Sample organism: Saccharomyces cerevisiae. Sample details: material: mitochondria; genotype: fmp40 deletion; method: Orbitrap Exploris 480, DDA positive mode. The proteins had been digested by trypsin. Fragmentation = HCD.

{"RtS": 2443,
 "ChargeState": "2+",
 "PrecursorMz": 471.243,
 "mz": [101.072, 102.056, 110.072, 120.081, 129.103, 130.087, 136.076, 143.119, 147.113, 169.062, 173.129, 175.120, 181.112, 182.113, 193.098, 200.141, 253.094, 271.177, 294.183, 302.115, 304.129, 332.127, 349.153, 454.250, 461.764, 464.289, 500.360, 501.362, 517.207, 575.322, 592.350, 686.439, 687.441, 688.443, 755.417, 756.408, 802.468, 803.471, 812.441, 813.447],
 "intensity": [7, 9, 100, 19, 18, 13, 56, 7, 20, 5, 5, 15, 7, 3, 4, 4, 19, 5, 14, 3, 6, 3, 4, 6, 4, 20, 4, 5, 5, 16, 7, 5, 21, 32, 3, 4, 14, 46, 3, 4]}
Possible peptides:
  EGYQGLFK: 99%
Modifications: none; Elemental formula: C44H64N10O13; Monoisotopic mass: 940.4654 Da; Protein: Suppressor of aac2 lethality (SAL1, A6ZRZ7); Location: 508-515; Protein's organism: Saccharomyces cerevisiae; Order not fixed by the main ion series: G5-L6
Peak assignments: 147.113 -> y1; 294.183 -> y2; 464.289 -> y4; 592.350 -> y5; 755.417 -> y6; 812.441 -> y7; 129.103 -> y1-H2O; 130.087 -> y1-NH3; 575.322 -> y5-NH3; 169.062 -> b2-H2O; 332.127 -> b3-H2O; 517.207 -> b5-H2O; 102.056 -> a1; 349.153 -> int GYQ; 101.072 -> imm Q; 120.081 -> imm F; 136.076 -> imm Y